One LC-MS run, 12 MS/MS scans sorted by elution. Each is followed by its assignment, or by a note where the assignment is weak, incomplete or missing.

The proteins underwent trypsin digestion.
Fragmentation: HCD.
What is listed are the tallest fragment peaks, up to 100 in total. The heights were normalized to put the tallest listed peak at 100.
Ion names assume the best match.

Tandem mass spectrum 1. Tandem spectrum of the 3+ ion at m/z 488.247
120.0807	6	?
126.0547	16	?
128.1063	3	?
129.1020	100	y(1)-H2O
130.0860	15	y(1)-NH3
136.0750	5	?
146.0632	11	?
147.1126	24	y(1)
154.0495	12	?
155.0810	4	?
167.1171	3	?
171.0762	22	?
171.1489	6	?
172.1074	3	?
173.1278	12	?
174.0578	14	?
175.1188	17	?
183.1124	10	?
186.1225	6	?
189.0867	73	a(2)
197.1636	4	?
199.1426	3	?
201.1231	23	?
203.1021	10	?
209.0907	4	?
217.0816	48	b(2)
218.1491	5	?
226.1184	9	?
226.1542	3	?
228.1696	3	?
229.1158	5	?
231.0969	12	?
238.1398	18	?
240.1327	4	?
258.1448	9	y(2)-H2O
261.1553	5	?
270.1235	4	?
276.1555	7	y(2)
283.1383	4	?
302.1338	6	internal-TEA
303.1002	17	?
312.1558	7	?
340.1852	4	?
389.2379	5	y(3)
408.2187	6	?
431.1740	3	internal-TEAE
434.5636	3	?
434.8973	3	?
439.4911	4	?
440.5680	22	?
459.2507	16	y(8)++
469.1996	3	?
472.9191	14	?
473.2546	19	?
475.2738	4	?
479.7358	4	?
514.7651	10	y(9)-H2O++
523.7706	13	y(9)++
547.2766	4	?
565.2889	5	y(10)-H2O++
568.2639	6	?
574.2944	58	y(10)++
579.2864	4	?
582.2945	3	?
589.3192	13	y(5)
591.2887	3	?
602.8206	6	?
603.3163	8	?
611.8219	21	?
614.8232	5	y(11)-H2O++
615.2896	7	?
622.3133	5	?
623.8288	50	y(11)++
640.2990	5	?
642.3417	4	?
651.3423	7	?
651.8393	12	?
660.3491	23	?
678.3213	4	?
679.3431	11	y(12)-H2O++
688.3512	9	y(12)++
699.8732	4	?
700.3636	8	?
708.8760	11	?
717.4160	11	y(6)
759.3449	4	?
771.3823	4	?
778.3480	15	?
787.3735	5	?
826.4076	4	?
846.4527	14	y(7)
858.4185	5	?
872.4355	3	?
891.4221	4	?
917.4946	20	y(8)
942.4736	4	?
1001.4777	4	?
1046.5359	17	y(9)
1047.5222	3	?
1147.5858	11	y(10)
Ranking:
#1 SEVTEAEKAEIEK | 99%

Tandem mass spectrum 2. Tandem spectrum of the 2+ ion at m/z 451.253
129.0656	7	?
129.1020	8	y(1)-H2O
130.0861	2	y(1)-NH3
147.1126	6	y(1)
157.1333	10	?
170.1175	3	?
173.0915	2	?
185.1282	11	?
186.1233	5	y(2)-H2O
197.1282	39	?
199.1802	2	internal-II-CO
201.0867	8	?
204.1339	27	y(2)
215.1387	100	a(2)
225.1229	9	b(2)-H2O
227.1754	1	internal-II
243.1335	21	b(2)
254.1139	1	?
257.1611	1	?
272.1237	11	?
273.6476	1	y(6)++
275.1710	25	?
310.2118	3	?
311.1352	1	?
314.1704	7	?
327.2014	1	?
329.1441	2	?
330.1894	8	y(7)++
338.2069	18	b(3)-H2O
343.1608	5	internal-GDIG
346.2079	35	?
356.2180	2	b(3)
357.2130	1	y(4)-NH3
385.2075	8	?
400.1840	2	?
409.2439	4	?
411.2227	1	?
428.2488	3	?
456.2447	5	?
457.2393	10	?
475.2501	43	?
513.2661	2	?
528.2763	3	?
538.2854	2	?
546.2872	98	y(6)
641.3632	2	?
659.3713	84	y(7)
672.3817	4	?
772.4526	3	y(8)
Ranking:
#1 EIIGDIGGK | 98%

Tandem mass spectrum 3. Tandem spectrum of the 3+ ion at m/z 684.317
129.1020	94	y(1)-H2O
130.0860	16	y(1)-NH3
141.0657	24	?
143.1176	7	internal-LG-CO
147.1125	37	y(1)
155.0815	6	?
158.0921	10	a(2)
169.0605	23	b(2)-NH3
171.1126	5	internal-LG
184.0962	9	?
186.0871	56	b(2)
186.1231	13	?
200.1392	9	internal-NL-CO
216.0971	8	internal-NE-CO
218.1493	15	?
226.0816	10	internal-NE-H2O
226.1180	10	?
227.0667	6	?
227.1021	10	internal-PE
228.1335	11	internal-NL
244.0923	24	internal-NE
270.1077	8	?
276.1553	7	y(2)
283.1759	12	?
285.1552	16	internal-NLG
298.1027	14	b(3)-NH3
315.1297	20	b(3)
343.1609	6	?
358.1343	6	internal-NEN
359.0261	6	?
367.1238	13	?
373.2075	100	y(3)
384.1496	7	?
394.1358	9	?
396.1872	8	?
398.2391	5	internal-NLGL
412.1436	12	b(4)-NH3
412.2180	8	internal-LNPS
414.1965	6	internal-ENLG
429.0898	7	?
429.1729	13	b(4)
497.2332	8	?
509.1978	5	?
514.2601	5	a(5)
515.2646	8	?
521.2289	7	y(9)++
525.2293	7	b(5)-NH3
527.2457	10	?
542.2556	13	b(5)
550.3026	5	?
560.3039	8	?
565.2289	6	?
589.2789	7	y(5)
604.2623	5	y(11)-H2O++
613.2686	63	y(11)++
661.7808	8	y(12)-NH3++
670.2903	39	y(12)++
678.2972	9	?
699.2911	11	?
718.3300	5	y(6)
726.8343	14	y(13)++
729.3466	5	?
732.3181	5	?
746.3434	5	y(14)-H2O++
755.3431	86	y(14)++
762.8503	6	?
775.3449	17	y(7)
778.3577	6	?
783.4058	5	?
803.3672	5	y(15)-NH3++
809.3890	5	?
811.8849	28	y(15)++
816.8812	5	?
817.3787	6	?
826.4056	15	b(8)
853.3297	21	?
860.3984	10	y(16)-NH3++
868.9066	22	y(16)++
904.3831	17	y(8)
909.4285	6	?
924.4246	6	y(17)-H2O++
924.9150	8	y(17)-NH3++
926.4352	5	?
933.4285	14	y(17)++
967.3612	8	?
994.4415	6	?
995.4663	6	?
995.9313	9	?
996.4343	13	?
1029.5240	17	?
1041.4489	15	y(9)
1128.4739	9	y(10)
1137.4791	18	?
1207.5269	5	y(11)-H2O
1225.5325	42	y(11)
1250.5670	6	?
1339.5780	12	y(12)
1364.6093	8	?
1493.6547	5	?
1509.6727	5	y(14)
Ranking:
#1 ANENLGLNPSHEGETDPEK | 99%

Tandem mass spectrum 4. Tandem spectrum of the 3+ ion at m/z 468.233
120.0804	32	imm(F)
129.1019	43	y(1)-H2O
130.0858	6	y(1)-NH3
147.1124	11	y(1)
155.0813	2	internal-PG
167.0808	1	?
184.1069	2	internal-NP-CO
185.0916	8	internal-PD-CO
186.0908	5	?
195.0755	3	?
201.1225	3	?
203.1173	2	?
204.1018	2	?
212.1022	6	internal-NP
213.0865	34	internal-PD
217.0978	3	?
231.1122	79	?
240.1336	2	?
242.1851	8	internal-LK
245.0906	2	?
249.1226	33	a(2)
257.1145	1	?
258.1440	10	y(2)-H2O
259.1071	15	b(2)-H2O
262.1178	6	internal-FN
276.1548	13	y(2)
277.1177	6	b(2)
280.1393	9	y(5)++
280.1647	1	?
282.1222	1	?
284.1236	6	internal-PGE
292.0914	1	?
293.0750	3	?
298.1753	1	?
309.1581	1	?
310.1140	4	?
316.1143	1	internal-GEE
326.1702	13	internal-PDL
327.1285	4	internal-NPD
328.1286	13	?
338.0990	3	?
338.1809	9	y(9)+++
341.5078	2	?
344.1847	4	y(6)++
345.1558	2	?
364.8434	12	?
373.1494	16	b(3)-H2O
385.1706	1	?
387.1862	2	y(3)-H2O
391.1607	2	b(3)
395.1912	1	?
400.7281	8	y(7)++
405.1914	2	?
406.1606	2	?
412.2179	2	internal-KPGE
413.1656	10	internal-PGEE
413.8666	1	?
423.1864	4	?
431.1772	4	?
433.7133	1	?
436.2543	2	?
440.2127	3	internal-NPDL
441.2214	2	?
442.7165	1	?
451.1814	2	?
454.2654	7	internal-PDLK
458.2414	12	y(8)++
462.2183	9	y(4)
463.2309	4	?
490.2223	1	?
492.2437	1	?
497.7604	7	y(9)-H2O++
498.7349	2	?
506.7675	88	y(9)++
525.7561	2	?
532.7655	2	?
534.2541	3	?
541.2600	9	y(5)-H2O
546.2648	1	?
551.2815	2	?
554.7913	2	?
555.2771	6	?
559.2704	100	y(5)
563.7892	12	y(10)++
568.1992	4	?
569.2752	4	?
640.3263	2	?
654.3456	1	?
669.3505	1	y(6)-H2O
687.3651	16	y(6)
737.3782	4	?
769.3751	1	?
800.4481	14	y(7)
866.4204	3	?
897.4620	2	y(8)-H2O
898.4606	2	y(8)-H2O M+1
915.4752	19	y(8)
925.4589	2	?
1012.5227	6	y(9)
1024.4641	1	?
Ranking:
#1 EFNPDLKPGEEK | 99%

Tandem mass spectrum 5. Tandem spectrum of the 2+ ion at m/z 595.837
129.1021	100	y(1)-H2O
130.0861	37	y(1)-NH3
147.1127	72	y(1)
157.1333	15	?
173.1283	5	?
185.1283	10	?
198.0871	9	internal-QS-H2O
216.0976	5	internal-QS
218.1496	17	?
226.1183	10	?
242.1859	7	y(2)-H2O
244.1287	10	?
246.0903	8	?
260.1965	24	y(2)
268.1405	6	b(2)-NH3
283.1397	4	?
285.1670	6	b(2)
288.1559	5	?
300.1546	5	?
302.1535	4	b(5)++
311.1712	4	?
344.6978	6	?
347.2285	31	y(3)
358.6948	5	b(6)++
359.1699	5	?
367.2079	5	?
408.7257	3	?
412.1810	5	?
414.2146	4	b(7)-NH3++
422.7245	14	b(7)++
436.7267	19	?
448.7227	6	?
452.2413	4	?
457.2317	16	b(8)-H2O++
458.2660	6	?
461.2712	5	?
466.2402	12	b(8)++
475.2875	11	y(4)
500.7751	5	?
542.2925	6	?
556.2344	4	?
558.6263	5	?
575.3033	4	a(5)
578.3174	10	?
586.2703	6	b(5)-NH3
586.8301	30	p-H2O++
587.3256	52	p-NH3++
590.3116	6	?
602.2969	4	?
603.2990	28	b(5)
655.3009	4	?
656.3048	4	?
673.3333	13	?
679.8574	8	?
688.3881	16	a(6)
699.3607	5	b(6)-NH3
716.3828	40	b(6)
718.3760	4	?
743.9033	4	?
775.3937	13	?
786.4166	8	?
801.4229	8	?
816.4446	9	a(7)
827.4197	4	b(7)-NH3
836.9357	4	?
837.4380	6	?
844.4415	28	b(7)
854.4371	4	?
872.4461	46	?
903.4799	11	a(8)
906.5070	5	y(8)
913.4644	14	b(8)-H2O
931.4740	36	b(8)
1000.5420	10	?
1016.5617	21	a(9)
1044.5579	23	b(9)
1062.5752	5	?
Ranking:
#1 QRNGFIQSLK | 98%

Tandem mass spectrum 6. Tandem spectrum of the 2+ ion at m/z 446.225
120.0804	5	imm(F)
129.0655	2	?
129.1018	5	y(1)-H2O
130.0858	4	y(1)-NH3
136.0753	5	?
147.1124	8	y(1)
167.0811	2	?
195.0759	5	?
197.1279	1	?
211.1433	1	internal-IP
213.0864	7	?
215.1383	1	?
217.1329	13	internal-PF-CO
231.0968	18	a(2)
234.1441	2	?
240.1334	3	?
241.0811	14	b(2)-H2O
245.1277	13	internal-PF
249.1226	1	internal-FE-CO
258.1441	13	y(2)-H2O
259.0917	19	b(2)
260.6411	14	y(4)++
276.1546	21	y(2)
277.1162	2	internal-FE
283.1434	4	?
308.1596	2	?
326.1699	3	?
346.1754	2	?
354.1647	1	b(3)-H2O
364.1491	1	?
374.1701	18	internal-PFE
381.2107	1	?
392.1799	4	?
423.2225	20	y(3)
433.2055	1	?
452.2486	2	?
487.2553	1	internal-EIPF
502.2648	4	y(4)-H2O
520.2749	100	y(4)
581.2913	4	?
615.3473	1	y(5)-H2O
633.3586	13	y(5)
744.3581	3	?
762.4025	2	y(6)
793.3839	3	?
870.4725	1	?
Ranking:
#1 EEIPFEK | 99%

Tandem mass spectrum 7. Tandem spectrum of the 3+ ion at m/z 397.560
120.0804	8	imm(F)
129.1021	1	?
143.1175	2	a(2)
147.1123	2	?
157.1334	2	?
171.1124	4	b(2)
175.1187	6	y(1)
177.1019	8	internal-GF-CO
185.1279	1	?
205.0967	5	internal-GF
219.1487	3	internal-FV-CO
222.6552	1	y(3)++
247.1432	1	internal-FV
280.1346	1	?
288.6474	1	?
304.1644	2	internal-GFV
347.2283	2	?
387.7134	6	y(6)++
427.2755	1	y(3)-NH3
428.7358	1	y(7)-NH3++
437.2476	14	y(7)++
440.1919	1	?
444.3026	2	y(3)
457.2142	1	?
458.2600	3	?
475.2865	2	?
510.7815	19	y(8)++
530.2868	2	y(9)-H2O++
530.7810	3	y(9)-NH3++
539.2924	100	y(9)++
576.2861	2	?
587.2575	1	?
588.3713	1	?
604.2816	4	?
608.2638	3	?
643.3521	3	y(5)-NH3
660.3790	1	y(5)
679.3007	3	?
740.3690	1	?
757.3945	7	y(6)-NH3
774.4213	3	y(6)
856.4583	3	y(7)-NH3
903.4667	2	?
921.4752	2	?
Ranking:
#1 IGFVNSELRR | 99%

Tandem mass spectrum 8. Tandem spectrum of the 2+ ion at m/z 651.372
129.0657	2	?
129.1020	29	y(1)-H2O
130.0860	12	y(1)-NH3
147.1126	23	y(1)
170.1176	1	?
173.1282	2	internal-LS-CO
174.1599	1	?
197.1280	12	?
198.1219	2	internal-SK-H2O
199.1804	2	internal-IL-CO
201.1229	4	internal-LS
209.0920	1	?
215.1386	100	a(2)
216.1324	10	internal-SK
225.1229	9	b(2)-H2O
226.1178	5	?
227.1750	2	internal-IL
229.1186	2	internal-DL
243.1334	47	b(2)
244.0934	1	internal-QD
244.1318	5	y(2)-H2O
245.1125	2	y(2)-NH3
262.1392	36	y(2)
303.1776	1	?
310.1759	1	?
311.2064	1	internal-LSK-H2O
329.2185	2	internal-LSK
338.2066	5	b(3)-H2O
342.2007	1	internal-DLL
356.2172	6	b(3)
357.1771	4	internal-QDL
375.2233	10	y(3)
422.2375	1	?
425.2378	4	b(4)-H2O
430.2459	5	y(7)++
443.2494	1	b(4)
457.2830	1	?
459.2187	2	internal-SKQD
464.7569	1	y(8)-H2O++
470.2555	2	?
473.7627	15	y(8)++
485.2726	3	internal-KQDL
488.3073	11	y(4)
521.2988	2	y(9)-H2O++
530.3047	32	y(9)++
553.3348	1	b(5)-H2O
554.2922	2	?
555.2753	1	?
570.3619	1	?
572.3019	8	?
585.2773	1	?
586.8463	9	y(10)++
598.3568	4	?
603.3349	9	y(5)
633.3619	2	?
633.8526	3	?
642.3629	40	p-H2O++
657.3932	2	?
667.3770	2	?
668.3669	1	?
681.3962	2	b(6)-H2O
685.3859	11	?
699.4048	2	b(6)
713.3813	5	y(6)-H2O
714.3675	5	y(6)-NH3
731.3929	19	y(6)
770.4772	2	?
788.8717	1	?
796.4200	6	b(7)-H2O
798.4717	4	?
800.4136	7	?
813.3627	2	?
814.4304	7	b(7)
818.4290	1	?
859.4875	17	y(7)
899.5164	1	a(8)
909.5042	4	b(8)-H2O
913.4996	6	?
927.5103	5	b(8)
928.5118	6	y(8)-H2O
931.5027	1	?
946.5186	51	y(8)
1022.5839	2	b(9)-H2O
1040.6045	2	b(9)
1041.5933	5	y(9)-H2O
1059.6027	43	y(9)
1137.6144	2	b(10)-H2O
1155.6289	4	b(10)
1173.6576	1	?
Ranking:
#1 EILSKQDLLDK | 75%
#2 ELLSKQDLLDK | 25%

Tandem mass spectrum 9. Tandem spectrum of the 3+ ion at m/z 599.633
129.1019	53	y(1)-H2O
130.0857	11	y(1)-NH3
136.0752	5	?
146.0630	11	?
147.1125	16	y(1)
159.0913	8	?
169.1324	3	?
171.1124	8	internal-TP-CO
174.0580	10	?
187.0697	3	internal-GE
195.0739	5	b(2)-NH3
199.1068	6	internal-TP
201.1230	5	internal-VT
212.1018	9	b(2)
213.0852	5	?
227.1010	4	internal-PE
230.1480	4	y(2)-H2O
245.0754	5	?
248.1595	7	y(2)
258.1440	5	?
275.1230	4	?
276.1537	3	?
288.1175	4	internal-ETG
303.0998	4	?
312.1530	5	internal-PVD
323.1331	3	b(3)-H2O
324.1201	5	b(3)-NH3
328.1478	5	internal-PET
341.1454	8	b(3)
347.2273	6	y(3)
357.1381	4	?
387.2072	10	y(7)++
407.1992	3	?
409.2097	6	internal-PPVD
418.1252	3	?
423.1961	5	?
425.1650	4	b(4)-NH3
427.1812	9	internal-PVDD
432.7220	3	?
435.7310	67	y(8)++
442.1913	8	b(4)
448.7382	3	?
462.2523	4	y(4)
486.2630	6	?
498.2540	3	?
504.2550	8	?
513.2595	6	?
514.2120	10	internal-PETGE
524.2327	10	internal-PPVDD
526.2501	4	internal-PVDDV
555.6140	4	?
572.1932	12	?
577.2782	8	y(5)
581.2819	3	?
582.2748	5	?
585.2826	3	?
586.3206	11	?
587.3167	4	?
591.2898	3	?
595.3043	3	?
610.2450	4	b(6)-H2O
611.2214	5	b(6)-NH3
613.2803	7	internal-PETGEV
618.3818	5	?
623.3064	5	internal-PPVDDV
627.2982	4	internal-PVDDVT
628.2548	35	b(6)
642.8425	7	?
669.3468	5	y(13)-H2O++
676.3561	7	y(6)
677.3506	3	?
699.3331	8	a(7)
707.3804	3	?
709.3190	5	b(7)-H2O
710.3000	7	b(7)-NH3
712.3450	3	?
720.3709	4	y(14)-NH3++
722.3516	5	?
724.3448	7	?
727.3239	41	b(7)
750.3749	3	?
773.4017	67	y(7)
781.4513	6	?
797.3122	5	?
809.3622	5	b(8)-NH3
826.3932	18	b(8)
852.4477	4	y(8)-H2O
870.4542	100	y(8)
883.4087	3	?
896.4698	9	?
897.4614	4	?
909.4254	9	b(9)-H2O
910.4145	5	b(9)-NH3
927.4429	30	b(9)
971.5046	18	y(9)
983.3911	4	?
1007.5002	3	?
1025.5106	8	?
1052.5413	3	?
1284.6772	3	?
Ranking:
#1 NPETGEVVTPPVDDVTK | 99%

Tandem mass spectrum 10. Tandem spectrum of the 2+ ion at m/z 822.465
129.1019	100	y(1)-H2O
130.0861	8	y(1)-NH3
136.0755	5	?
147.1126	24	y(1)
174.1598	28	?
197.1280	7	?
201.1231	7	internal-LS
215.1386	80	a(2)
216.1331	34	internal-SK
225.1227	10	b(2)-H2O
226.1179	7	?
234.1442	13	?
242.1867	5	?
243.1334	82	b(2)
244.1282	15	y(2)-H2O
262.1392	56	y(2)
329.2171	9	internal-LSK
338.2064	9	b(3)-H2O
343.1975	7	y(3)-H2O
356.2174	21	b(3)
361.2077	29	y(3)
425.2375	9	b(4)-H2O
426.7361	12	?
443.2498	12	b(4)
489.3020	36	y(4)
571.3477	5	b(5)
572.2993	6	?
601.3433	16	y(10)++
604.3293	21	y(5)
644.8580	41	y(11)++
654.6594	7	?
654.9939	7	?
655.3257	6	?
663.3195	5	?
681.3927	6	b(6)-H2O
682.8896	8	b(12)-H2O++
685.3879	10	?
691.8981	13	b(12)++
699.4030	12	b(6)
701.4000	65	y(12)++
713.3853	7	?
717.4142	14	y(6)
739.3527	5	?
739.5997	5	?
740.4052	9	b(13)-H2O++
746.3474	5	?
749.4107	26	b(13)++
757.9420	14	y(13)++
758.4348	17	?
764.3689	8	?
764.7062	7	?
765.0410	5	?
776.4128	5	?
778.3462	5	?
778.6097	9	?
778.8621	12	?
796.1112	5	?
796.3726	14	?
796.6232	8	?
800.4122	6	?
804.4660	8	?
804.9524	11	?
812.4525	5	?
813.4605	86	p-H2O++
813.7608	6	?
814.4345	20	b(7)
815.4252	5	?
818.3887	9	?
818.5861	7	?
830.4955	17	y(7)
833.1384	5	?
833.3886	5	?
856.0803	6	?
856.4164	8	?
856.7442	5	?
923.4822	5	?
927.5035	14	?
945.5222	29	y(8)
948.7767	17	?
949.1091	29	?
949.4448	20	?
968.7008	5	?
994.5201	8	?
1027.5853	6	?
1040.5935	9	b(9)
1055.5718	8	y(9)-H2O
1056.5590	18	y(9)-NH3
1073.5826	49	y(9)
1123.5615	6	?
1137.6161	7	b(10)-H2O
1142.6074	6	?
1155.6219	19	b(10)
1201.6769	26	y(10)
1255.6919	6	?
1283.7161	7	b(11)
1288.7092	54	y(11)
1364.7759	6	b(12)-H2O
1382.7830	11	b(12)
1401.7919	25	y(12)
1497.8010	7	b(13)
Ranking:
#1 EILSKQDLLDKVDK | 75%
#2 ELLSKQDLLDKVDK | 25%

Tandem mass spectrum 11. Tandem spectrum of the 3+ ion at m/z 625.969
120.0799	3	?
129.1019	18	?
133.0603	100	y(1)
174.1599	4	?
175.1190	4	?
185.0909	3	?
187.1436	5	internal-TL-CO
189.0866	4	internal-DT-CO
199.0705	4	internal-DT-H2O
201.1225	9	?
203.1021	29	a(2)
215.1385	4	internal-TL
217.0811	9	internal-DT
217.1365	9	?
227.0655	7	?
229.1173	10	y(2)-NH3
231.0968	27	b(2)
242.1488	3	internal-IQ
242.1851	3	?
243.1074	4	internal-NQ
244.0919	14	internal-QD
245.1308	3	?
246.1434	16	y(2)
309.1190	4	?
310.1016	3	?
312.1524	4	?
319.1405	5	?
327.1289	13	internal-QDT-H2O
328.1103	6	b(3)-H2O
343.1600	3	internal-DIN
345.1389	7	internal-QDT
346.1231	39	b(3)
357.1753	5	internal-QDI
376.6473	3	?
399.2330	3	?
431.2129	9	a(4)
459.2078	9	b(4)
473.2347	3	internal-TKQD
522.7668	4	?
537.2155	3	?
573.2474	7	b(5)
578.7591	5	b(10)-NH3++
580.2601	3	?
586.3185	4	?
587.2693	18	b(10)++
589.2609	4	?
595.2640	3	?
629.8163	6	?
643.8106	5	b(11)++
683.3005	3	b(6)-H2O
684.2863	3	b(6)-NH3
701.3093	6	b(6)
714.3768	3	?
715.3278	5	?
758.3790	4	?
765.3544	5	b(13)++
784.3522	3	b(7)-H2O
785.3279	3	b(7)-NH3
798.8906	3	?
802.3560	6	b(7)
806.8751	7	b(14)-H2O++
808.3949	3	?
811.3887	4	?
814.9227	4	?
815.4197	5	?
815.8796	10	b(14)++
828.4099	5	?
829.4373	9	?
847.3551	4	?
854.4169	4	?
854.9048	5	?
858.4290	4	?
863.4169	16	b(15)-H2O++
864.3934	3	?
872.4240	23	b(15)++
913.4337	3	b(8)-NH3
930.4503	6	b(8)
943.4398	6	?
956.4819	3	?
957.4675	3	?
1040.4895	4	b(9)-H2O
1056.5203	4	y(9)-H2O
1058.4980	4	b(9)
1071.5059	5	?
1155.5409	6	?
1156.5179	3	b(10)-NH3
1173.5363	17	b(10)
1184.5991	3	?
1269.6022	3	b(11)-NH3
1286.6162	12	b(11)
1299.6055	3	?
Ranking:
#1 TEDINQTKQDIQDTLN | 99%

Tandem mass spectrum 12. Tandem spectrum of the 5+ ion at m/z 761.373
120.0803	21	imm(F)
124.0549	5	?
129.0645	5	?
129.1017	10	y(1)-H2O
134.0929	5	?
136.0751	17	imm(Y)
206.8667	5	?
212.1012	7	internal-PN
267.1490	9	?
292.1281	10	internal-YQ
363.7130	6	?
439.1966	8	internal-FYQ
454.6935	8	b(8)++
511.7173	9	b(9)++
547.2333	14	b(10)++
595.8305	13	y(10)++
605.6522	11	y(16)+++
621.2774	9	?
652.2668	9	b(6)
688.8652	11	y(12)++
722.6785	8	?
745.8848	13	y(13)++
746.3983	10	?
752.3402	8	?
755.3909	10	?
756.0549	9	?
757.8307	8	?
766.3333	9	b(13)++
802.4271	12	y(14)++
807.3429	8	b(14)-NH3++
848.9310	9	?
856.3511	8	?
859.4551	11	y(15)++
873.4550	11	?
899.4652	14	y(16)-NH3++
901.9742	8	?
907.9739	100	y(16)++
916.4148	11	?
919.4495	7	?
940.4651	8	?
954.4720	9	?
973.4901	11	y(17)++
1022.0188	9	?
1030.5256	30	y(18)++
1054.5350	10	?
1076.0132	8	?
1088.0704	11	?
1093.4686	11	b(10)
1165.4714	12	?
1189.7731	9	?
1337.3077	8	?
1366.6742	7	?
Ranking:
#1 AQHDEAQQNAFYQVLNMPNLNADQRNGFIQSLK | 90%